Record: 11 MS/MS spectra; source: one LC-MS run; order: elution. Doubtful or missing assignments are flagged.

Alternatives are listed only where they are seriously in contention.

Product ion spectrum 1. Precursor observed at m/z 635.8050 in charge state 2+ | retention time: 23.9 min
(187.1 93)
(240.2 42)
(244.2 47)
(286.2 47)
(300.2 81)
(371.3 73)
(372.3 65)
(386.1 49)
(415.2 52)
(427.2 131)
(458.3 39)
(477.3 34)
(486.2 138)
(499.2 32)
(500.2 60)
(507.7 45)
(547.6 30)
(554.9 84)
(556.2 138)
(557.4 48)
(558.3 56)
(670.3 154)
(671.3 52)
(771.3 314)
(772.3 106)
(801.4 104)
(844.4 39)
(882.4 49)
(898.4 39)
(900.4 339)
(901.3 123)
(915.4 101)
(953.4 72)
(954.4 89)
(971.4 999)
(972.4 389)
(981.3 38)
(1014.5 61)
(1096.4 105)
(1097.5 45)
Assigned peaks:
mz,ion
300.2,b2+
371.3,b3+
386.1,y6++
427.2,y3+
486.2,y8++
500.2,b4+
556.2,y4+
557.4,y4+ isotope
670.3,y5+
671.3,y5+ isotope
771.3,y6+
772.3,y6+ isotope
844.4,b7+
882.4,y7-H2O+
900.4,y7+
901.3,y7+ isotope
953.4,y8-H2O+
954.4,y8-NH3+
971.4,y8+
972.4,y8+ isotope
1096.4,b9+
1097.5,b9+ isotope
Proposed sequence: LK[Carboxymethyl]AETNEHDR - moderate, 75%

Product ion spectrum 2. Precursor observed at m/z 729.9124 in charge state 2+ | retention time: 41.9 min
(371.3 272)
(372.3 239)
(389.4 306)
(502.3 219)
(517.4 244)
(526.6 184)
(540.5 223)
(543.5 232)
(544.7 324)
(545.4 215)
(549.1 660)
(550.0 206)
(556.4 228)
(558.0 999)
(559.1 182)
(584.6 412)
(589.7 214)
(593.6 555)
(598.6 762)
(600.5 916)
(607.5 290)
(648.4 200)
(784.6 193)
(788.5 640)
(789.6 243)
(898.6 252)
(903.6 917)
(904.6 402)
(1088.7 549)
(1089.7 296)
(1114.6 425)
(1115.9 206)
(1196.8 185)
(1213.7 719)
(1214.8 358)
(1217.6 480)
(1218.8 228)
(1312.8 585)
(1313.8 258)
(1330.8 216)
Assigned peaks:
mz,ion
371.3,b3+
556.4,b4+
558.0,b9++
607.5,b10++
784.6,b6+
788.5,y7+
789.6,y7+ isotope
898.6,b7+
903.6,y8+
904.6,y8+ isotope
1088.7,y9+
1089.7,y9+ isotope
1114.6,b9+
1213.7,b10+
1214.8,b10+ isotope
1217.6,y10+
1218.8,y10+ isotope
1312.8,b11+
1330.8,y11+
Proposed sequence: KLEK[Carbamidomethyl]DLNSEVVK - moderate, 75%

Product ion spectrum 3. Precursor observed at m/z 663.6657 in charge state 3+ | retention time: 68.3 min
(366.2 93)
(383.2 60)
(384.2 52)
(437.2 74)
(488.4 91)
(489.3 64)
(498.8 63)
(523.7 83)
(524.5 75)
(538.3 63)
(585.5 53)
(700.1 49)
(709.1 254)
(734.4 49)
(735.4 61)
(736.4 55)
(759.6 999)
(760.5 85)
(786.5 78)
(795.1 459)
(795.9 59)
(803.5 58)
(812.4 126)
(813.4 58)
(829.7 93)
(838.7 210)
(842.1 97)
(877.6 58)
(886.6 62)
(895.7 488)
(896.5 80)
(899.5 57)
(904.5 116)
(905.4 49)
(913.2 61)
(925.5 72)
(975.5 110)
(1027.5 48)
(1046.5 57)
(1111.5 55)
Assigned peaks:
mz,ion
383.2,b4-H2O+
488.4,y9++
498.8,b11-H2O++
523.7,y10++
709.1,y14++
759.6,y15++
795.1,y16++
803.5,y7+
812.4,b9-H2O+
829.7,y17-H2O++
838.7,y17++
842.1,b17-H2O++
895.7,y18++
904.5,y8+
905.4,y8+ isotope
925.5,b10-H2O+
975.5,y9+
1046.5,y10+
Proposed sequence: QANSATEAGLAATK[Carbamidomethyl]EAEAAK - moderate, 65% or QANSATEAGLAATKE[Carbamidomethyl]AEAAK - very low, 5%

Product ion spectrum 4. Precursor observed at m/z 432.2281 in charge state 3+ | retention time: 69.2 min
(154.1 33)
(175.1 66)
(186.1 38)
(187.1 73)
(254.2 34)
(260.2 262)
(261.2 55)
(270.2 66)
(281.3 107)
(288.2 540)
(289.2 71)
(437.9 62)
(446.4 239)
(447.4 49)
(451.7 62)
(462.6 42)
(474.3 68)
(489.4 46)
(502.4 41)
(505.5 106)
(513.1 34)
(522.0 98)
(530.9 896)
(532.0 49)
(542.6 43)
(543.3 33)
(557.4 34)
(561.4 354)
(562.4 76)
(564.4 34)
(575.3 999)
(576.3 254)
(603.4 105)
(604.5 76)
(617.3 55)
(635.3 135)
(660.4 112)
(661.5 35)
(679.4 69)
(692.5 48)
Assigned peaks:
mz,ion
175.1,y1+
281.3,y4++
437.9,y7++
474.3,y3+
502.4,y8++
522.0,y9-H2O++ or b5+
530.9,y9++
561.4,y4+
562.4,y4+ isotope
617.3,b6-H2O+
635.3,b6+
660.4,y5+
661.5,y5+ isotope
Proposed sequence: SM[Oxidation]GETLVSLK[Carboxymethyl]R - moderate, 70%

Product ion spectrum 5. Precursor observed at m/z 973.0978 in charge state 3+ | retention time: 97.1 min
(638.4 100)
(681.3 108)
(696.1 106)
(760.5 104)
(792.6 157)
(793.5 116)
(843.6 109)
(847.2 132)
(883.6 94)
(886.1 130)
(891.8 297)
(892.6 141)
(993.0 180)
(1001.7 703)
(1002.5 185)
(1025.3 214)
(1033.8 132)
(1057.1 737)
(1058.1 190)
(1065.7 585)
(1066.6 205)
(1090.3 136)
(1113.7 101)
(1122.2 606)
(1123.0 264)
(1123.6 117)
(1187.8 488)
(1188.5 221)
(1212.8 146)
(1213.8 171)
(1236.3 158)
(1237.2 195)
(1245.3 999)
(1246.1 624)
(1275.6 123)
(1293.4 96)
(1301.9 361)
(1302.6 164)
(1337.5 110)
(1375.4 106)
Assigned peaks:
mz,ion
638.4,y12++ or y18-H2O+++
681.3,y6+
843.6,y16++
883.6,y8+
1001.7,y19++
1065.7,y20++
1122.2,y21++
1187.8,y22++
1245.3,y23++
1275.6,y12+
1301.9,y24++
1337.5,y25++
Proposed sequence: DGAALDMLQAMNTGHDGSM[Oxidation]TTTHANSPR with an M+1 precursor - high, 85%

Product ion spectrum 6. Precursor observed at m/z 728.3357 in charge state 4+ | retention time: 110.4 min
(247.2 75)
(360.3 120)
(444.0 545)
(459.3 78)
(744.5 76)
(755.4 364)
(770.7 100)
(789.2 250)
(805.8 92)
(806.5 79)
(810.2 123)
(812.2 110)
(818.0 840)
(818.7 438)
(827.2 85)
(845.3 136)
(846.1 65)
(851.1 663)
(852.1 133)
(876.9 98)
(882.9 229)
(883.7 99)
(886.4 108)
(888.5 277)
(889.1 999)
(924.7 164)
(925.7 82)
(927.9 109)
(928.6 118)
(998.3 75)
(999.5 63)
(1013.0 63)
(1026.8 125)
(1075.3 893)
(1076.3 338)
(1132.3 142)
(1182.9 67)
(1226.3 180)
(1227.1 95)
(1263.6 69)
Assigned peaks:
mz,ion
247.2,b2+
360.3,b3+
444.0,y7++
459.3,b4+
755.4,y19+++
789.2,y6+ or y20+++
810.2,y13++
818.0,y21+++
851.1,y22+++
886.4,y7+
889.1,y23+++
924.7,y15++
998.3,y16++
1013.0,b18++
1026.8,y17++
1075.3,y18++
1132.3,y19++
1182.9,y20++
1226.3,b22++ or y21++
Proposed sequence: VM[Oxidation]LVSTNPGFN[Deamidated]DMHDSFDPISEERR - moderate, 65% or VM[Oxidation]LVSTN[Deamidated]PGFNDMHDSFDPISEERR - very low, 10% or VM[Oxidation]LVSTNPGFNDMHDSFDPISEERR with an M+1 precursor - very low, 10%

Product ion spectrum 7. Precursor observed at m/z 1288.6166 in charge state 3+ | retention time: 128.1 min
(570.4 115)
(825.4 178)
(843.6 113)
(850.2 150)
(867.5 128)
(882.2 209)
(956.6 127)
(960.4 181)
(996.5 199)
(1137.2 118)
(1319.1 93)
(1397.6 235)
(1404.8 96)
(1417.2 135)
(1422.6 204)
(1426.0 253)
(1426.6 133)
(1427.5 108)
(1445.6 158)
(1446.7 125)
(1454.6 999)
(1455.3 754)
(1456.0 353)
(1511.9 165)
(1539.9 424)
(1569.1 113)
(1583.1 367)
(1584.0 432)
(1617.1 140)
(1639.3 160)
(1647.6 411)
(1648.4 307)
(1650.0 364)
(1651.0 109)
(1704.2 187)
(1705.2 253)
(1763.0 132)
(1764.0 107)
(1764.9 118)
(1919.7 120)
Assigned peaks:
mz,ion
570.4,b6+
825.4,b9-H2O+
843.6,b9+
867.5,y7+
956.6,b10+
960.4,y16++
996.5,b11-NH3+ or y17++
1319.1,y23++
1417.2,y26-H2O++
1426.0,y26++
1445.6,y27-H2O++
1454.6,y27++
1539.9,y29++
1583.1,y30++
1647.6,y31++
1704.2,y32++
1919.7,y16+
Proposed sequence: IASGQIESGIGGGTDTNSDIAGVLPHEFSWIM[Oxidation]MEAQ[Deamidated]K - very low, 30% or IASGQIESGIGGGTDTNSDIAGVLPHEFSWIMM[Oxidation]EAQ[Deamidated]K - very low, 25% or IASGQIESGIGGGTDTN[Deamidated]SDIAGVLPHEFSWIM[Oxidation]MEAQK - very low, 20%

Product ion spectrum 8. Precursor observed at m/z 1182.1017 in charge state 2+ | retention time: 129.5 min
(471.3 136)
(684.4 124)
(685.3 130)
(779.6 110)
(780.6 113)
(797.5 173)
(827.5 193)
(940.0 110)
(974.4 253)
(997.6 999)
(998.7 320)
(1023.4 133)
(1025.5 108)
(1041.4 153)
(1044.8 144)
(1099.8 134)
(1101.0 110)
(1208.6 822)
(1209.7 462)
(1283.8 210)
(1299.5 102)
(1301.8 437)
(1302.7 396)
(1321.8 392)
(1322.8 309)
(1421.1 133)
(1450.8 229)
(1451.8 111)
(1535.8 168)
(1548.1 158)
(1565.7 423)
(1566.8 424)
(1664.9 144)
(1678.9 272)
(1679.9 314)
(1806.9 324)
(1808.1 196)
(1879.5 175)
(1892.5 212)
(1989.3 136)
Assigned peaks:
mz,ion
471.3,y4+
684.4,b7+
779.6,b8-H2O+
780.6,b8-NH3+
797.5,b8+
827.5,y7+
974.4,y8+
1023.4,b10-H2O+
1041.4,b10+
1208.6,y10+
1209.7,y10+ isotope
1283.8,b12-H2O+
1301.8,b12+
1302.7,b12+ isotope
1321.8,y11+
1322.8,y11+ isotope
1450.8,y12+
1451.8,y12+ isotope
1535.8,b14+
1565.7,y13+
1566.8,y13+ isotope
1664.9,b15+
1678.9,y14+
1679.9,y14+ isotope
1806.9,y15+
1808.1,y15+ isotope
Proposed sequence: GVVTQAQLDELFSM[Oxidation]ENLLNPK with an M+1 precursor - very high, 98%

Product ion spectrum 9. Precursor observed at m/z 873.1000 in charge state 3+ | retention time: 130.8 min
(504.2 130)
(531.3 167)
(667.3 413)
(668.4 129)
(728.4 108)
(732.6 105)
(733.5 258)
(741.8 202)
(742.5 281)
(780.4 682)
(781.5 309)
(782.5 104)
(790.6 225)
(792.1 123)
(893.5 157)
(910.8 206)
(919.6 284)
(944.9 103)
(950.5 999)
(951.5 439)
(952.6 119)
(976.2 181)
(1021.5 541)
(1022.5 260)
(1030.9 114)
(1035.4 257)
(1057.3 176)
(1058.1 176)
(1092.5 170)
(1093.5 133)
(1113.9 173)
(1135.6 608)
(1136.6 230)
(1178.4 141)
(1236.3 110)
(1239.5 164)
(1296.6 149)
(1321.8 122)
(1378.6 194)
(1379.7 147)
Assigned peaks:
mz,ion
504.2,y4+
667.3,y5+
668.4,y5+ isotope
741.8,b13++
780.4,y6+
781.5,y6+ isotope
792.1,y14++
893.5,y7+
919.6,b17++
950.5,y8+
951.5,y8+ isotope
976.2,b18++
1021.5,y9+
1022.5,y9+ isotope
1035.4,b9+
1057.3,b19++
1092.5,b10+
1093.5,b10+ isotope
1135.6,y10+
1136.6,y10+ isotope
1236.3,b22++
1239.5,b11+
1296.6,b12+
1378.6,y12+
1379.7,y12+ isotope
Proposed sequence: IAHLN[Deamidated]GNQWGFGWNAGILYELDK - moderate, 80% or IAHLNGN[Deamidated]QWGFGWNAGILYELDK - very low, 15%

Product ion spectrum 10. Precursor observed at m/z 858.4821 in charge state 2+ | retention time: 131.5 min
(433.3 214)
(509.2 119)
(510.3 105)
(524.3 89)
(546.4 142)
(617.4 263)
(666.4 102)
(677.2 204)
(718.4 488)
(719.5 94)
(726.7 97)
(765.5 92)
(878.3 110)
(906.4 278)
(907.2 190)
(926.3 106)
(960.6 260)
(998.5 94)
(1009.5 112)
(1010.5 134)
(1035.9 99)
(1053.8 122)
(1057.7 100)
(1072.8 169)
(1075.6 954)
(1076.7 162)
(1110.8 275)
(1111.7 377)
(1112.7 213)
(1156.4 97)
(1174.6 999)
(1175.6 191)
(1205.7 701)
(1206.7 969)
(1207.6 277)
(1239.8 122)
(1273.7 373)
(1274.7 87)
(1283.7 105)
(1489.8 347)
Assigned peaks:
mz,ion
433.3,y4+
524.3,b5-H2O+
546.4,y5+
617.4,y6+
718.4,y7+
719.5,y7+ isotope
960.6,y9+
998.5,b9+
1075.6,y10+
1076.7,y10+ isotope
1174.6,y11+
1175.6,y11+ isotope
1273.7,y12+
1274.7,y12+ isotope
1283.7,b12+
1489.8,y14+
Proposed sequence: ILN[Deamidated]TVVDEITAITGQK - high, 95%

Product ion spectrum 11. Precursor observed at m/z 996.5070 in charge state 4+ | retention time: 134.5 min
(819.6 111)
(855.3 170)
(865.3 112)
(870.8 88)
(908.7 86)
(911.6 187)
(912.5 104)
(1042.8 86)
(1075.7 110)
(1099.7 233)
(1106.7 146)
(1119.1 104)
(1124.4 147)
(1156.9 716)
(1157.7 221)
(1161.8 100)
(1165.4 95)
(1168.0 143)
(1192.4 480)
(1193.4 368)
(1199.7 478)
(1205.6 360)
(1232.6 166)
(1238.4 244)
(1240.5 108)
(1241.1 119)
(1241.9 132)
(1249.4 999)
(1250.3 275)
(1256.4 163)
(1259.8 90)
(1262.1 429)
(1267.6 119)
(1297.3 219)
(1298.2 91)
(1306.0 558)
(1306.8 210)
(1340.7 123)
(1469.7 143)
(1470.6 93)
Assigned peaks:
mz,ion
819.6,y15++
908.7,y25+++
911.6,y17++
1099.7,y20++
1124.4,y31+++
1156.9,y21++
1192.4,y22++
1249.4,y23++
1259.8,b12+
1262.1,y35+++
1306.0,y24++
Proposed sequence: AQAVIEFNLDGTILNANDNFLATVGYGLGDIQGQHHR with an M+1 precursor - moderate, 65% or AQAVIEFNLDGTILNAN[Deamidated]DNFLATVGYGLGDIQGQHHR - very low, 10% or AQAVIEFNLDGTILN[Deamidated]ANDNFLATVGYGLGDIQGQHHR - very low, 5%

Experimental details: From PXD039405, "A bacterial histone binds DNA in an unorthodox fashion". Sample conditions: organism: Bdellovibrio bacteriovorus; material: cells; extract: sucrose gradient top fraction (soluble cytosolic proteins); method: LTQ Orbitrap Velos, CID, 120 min stepped gradient. Digestion was done with trypsin. The peptide ions were fragmented by CID. Fragments were measured at unit resolution, so match them within 0.5 m/z.